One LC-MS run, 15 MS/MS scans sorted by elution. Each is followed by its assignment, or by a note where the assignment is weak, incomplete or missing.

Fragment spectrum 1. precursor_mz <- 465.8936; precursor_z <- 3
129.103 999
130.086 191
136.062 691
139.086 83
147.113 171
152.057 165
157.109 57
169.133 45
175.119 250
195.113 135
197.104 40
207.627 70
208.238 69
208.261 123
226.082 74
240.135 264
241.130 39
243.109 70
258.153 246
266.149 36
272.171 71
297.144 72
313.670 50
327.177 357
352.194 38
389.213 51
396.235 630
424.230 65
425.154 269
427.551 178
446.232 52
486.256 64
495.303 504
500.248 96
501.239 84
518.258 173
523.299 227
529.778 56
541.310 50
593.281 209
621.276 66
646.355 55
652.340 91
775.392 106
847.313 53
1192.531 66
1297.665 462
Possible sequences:
- TRS[Phospho]PVEKENQK 98%
Calculated mass: 1394.6555 Da
Share of listed intensity explained: 45%
Annotated peaks: 129.103 [y1-H2O], 130.086 [y1-NH3], 147.113 [y1], 195.113 [y3 2+], 241.130 [b2-NH3], 258.153 [b2], 327.177 [b3-H3PO4], 389.213 [y3], 424.230 [b4-H3PO4], 425.154 [b3], 486.256 [y8 2+], 500.248 [y4-H2O], 518.258 [y4], 523.299 [b5-H3PO4], 593.281 [a5], 621.276 [b5], 646.355 [y5], 652.340 [b6-H3PO4], 775.392 [y6]

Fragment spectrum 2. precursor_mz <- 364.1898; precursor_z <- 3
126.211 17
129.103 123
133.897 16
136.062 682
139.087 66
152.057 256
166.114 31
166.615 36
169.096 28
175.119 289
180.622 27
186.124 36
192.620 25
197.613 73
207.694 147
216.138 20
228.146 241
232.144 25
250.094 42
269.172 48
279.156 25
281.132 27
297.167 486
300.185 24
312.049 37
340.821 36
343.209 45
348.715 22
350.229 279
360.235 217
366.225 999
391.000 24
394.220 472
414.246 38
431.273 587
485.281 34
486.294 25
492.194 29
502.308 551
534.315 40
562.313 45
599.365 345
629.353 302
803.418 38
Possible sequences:
- RAS[Phospho]PPAAGKR 99%
Calculated mass: 1089.5444 Da
Share of listed intensity explained: 52%
Annotated peaks: 169.096 [internal PA], 175.119 [y1], 180.622 [y3 2+], 186.124 [internal GK], 197.613 [b4-H3PO4 2+], 216.138 [y4 2+], 228.146 [b2], 297.167 [b3-H3PO4], 300.185 [y6 2+], 343.209 [y3-NH3], 348.715 [y7 2+], 360.235 [y3], 394.220 [b4-H3PO4], 414.246 [y4-NH3], 431.273 [y4], 485.281 [y5-NH3], 492.194 [b4], 502.308 [y5], 562.313 [b6-H3PO4], 599.365 [y6]

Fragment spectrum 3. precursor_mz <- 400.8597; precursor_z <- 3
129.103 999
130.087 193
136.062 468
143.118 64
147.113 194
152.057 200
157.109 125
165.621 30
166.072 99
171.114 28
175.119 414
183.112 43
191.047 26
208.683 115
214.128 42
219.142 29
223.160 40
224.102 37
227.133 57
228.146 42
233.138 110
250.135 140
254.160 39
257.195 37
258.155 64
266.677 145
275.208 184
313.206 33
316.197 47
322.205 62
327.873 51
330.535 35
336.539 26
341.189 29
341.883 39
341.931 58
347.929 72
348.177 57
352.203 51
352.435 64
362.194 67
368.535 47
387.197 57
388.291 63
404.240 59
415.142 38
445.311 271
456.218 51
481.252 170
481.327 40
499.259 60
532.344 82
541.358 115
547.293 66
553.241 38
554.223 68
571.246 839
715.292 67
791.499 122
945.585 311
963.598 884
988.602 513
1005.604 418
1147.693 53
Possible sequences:
- RTES[Phospho]DSGLKK 99%
Calculated mass: 1199.5547 Da
Share of listed intensity explained: 36%
Annotated peaks: 129.103 [y1-H2O], 130.087 [y1-NH3], 147.113 [y1], 223.160 [y4 2+], 257.195 [y2-H2O], 258.155 [b2], 266.677 [y5 2+], 275.208 [y2], 387.197 [b3], 388.291 [y3], 445.311 [y4], 456.218 [b4-H3PO4], 532.344 [y5], 571.246 [b5-H3PO4], 715.292 [b7-H3PO4]

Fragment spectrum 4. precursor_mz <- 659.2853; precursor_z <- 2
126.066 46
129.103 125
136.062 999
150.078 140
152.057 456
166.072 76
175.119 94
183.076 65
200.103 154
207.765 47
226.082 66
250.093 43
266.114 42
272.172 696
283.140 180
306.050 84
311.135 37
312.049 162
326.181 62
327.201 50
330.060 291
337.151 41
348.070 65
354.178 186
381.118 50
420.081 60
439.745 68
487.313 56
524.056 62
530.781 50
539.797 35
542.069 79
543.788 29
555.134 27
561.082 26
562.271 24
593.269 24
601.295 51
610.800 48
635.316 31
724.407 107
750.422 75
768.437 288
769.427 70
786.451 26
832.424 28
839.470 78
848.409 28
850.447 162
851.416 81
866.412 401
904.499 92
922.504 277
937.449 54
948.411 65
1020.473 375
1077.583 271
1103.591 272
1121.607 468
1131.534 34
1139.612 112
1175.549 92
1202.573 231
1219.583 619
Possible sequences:
- AQT[Phospho]APTKTS[Phospho]PR 90%
- AQT[Phospho]APTKT[Phospho]SPR 5%
Positional isomers that this scan does not fully resolve.
Calculated mass: 1316.5527 Da
Share of listed intensity explained: 25%
Annotated peaks (best match): 175.119 [y1], 183.076 [b2-NH3], 200.103 [b2], 272.172 [y2], 283.140 [b3-H3PO4], 327.201 [internal PTK], 354.178 [b4-H3PO4], 381.118 [b3], 768.437 [y7-H3PO4], 839.470 [y8-H3PO4], 848.409 [y7-H2O], 866.412 [y7], 937.449 [y8]

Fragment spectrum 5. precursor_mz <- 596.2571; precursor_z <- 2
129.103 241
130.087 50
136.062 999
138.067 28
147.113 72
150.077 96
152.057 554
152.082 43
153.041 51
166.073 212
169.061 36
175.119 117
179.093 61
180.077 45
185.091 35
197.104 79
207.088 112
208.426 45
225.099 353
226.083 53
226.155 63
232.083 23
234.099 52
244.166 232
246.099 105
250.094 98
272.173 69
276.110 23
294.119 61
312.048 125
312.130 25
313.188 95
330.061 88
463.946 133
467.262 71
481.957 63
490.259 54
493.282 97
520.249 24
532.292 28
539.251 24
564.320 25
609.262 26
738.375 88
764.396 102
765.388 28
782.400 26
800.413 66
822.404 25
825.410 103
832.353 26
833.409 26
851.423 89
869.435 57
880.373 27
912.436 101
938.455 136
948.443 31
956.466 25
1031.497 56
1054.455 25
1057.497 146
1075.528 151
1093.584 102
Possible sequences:
- HSSPSSPTS[Phospho]PK 85%
- HSSPSSPT[Phospho]SPK 5%
Positional isomers that this scan does not fully resolve.
Calculated mass: 1190.4969 Da
Share of listed intensity explained: 24%
Annotated peaks (best match): 129.103 [y1-H2O], 130.087 [y1-NH3], 147.113 [y1], 197.104 [a2], 207.088 [b2-H2O], 225.099 [b2], 226.155 [y2-H2O], 244.166 [y2], 294.119 [b3-H2O], 312.130 [b3], 313.188 [y3-H3PO4], 609.262 [y5], 782.400 [y8-H3PO4], 869.435 [y9-H3PO4], 956.466 [y10-H3PO4], 1054.455 [y10]

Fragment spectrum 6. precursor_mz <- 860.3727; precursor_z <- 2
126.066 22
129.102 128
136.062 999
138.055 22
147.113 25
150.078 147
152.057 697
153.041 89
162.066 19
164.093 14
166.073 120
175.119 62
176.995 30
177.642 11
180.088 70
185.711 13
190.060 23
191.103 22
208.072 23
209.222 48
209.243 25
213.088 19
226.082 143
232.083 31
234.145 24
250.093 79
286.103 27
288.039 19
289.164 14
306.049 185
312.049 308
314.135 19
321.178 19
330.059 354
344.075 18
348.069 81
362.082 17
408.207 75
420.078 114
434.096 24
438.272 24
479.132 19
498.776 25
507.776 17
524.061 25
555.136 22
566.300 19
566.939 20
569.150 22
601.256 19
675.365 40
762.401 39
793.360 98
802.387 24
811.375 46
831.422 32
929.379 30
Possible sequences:
- DSTETEKS[Phospho]SPAVSSSK 70%
- DSTETEKSS[Phospho]PAVSSSK 10%
- DSTET[Phospho]EKSSPAVSSSK 5%
Positional isomers that this scan does not fully resolve.
Annotated peaks (best match): 129.102 [y1-H2O], 147.113 [y1], 234.145 [y2], 286.103 [b3-H2O], 321.178 [y3], 408.207 [y4], 675.365 [y7], 762.401 [y8], 811.375 [prec-H3PO4 2+], 831.422 [y9-H3PO4]

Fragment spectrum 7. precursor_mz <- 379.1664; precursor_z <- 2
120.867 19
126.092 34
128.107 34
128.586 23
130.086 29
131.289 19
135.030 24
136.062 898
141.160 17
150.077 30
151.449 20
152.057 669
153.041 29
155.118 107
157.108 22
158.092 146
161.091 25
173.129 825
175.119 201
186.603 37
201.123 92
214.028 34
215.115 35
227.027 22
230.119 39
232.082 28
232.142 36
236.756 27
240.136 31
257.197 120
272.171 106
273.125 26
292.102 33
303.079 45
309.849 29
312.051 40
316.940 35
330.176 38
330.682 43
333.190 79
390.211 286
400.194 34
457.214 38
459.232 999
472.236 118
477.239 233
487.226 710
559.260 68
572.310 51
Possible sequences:
- SLS[Phospho]GTGR 95%
Calculated mass: 756.3167 Da
Share of listed intensity explained: 43%
Annotated peaks: 157.108 [y1-H2O], 158.092 [y1-NH3], 173.129 [a2], 175.119 [y1], 186.603 [y4-H2O 2+], 201.123 [b2], 215.115 [y2-NH3], 230.119 [y5-H3PO4 2+], 232.142 [y2], 330.176 [prec-H3PO4 2+], 333.190 [y3], 390.211 [y4], 459.232 [y5-H3PO4], 572.310 [y6-H3PO4]

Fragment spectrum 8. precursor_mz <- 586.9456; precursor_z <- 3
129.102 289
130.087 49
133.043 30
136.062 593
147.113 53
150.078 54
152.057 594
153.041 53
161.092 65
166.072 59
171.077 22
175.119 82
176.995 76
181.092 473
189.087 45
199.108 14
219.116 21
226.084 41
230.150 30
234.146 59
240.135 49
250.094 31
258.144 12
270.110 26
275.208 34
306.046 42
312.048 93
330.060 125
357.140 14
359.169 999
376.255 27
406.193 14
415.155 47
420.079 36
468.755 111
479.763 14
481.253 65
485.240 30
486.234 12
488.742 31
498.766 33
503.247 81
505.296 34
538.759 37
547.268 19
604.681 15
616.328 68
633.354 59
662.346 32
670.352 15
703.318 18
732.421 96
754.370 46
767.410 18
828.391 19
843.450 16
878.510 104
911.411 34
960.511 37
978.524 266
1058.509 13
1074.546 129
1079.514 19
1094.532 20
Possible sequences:
- TSEKTSS[Phospho]PEVQETKK 65%
- TSEKTS[Phospho]SPEVQETKK 20%
Positional isomers that this scan does not fully resolve.
Annotated peaks (best match): 129.102 [y1-H2O], 130.087 [y1-NH3], 147.113 [y1], 161.092 [a2], 171.077 [b2-H2O], 189.087 [b2], 275.208 [y2], 376.255 [y3], 479.763 [y8 2+], 505.296 [y4], 547.268 [b5], 616.328 [y5-NH3], 633.354 [y5], 703.318 [b7-H3PO4], 732.421 [y6], 843.450 [y7-H2O]

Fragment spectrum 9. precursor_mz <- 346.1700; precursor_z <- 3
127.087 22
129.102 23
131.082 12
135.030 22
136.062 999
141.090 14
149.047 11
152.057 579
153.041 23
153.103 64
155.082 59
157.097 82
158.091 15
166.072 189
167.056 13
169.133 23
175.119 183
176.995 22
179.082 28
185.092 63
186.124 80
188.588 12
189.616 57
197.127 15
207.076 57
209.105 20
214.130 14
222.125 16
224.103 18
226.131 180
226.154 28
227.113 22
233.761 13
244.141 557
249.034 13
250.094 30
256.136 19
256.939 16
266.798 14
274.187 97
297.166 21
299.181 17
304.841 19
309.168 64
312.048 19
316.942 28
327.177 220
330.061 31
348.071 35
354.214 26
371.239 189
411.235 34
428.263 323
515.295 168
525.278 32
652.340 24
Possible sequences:
- RST[Phospho]PSGPVR 85%
- RS[Phospho]TPSGPVR 10%
Positional isomers that this scan does not fully resolve.
Calculated mass: 1035.4863 Da
Share of listed intensity explained: 48%
Annotated peaks (best match): 127.087 [internal GP-CO], 155.082 [internal GP], 157.097 [internal PS-CO], 158.091 [y1-NH3], 169.133 [internal PV-CO], 175.119 [y1], 185.092 [internal PS], 186.124 [y3 2+], 197.127 [internal PV], 226.131 [b2-H2O], 227.113 [b2-NH3], 244.141 [b2], 256.136 [b5-H3PO4 2+], 274.187 [y2], 327.177 [b3-H3PO4], 354.214 [y3-NH3], 371.239 [y3], 411.235 [y4-NH3], 428.263 [y4], 515.295 [y5]

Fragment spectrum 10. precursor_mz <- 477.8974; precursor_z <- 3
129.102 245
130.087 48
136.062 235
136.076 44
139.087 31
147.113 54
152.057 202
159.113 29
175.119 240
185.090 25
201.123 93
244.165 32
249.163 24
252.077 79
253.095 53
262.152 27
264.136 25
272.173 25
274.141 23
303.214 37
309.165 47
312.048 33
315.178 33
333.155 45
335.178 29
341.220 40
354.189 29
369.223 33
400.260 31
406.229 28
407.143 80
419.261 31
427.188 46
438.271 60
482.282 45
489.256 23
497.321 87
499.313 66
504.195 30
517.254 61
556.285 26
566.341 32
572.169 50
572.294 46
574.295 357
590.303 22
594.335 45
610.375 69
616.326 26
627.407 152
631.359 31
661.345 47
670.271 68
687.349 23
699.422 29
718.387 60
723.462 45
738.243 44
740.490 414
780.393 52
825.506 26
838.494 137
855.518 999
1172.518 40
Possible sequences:
- S[Phospho]RQYVSAQEKR 90%
Calculated mass: 1430.6667 Da
Share of listed intensity explained: 10%
Annotated peaks: 136.076 [immonium Y], 175.119 [y1], 303.214 [y2], 354.189 [b3-H3PO4], 517.254 [b4-H3PO4], 616.326 [b5-H3PO4], 631.359 [y5], 718.387 [y6]

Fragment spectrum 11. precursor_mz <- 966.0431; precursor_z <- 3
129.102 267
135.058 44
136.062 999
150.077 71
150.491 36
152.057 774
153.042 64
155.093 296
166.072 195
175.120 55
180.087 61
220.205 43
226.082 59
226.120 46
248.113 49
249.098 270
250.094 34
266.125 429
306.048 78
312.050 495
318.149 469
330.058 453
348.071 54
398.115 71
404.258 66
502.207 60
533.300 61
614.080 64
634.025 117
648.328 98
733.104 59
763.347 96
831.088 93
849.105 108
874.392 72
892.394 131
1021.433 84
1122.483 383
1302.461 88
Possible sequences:
- HQPT[Phospho]PTS[Phospho]DTSSESSATTEEDDEKTR 5%
- HQPT[Phospho]PTSDTSSES[Phospho]SATTEEDDEKTR 5%
- HQPT[Phospho]PTSDTSSESS[Phospho]ATTEEDDEKTR 5%
- HQPT[Phospho]PTSDTSS[Phospho]ESSATTEEDDEKTR 5%
Positional isomers that this scan does not fully resolve.
Annotated peaks (best match): 175.120 [y1], 248.113 [b2-H2O], 249.098 [b2-NH3], 266.125 [b2], 404.258 [y3], 533.300 [y4], 648.328 [y5], 763.347 [y6], 874.392 [y7-H2O], 892.394 [y7], 1021.433 [y8], 1122.483 [y9], 1302.461 [b23-NH3 2+]

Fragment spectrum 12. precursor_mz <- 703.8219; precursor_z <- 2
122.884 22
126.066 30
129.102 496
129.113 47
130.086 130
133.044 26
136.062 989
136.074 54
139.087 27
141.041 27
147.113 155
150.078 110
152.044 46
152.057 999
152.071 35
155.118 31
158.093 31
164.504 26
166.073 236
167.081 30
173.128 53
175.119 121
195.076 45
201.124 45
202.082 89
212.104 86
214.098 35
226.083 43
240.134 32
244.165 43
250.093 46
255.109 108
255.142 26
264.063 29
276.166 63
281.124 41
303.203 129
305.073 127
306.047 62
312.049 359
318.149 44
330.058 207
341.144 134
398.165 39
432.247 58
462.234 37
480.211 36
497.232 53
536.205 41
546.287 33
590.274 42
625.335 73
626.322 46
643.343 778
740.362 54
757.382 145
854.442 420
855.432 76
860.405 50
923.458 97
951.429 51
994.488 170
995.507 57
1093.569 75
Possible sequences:
- LSNAS[Phospho]PNPNEGVK 99%
Calculated mass: 1405.6239 Da
Share of listed intensity explained: 39%
Annotated peaks: 129.102 [y1-H2O], 130.086 [y1-NH3], 147.113 [y1], 173.128 [a2], 201.124 [b2], 303.203 [y3], 341.144 [internal PNE], 398.165 [internal PNEG], 432.247 [y4], 462.234 [y9-H3PO4 2+], 546.287 [y5], 625.335 [y6-H2O], 626.322 [y6-NH3], 643.343 [y6], 740.362 [y7-NH3], 757.382 [y7], 854.442 [y8], 923.458 [y9-H3PO4], 994.488 [y10-H3PO4]

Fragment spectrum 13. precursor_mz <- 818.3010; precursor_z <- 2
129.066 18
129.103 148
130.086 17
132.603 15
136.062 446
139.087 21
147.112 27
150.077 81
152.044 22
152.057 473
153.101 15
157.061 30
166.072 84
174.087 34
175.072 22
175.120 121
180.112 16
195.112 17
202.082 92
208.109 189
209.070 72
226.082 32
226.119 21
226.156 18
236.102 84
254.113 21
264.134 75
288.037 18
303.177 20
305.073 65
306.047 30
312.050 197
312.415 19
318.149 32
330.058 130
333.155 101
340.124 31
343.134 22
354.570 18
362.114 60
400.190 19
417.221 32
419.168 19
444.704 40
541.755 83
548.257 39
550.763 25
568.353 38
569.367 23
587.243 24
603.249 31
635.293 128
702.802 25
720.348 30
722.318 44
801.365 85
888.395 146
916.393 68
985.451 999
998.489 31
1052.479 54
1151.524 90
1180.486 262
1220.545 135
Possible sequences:
- NSSS[Phospho]PPS[Phospho]PSSMNQR 60%
- NSS[Phospho]SPPS[Phospho]PSSMNQR 30%
Positional isomers that this scan does not fully resolve.
Annotated peaks (best match): 174.087 [a2], 175.120 [y1], 202.082 [b2], 303.177 [y2], 362.114 [internal S[Phospho]PP], 400.190 [y3-NH3], 417.221 [y3], 444.704 [y8-H3PO4 2+], 541.755 [y10-H3PO4 2+], 548.257 [y4], 635.293 [y5], 722.318 [y6], 801.365 [y7-H2O], 888.395 [y8-H3PO4], 985.451 [y9-H3PO4], 1180.486 [y10]

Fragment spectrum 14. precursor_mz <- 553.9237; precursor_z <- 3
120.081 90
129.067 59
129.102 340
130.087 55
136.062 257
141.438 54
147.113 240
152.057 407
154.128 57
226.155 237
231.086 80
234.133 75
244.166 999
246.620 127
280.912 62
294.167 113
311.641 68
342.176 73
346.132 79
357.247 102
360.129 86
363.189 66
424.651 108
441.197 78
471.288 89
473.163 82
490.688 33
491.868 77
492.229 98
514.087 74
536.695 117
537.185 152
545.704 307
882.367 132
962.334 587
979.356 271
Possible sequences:
- HRS[Phospho]EEENQVNLPK 99%
Calculated mass: 1658.7414 Da
Share of listed intensity explained: 68%
Annotated peaks: 129.102 [y1-H2O], 130.087 [y1-NH3], 147.113 [y1], 226.155 [y2-H2O], 231.086 [b3 2+], 244.166 [y2], 246.620 [b4-H3PO4 2+], 294.167 [b2], 342.176 [internal NQV], 357.247 [y3], 360.129 [b5 2+], 363.189 [b3-H3PO4], 424.651 [b6 2+], 471.288 [y4], 473.163 [b7-NH3 2+], 492.229 [b4-H3PO4], 536.695 [b8-H2O 2+], 537.185 [b8-NH3 2+], 545.704 [b8 2+], 962.334 [b7]

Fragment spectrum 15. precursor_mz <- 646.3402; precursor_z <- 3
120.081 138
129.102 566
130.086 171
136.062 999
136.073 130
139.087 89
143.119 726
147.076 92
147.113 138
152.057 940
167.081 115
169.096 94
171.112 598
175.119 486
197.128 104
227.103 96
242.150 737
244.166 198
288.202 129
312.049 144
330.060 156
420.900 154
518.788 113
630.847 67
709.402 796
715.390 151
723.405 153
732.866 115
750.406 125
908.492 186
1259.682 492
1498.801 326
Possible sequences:
- GLAVAPAS[Phospho]PGKAQPPKPDR 90%
Calculated mass: 1935.9932 Da
Share of listed intensity explained: 47%
Annotated peaks: 143.119 [a2], 169.096 [internal AP], 171.112 [b2], 175.119 [y1], 242.150 [b3], 709.402 [y6], 908.492 [y8], 1259.682 [y12-H3PO4], 1498.801 [y15-H3PO4]

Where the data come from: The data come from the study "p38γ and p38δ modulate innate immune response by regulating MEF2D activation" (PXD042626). The sample originates from Mus musculus. The peptides come from proteins digested with trypsin. Spectrometer: Q Exactive HF.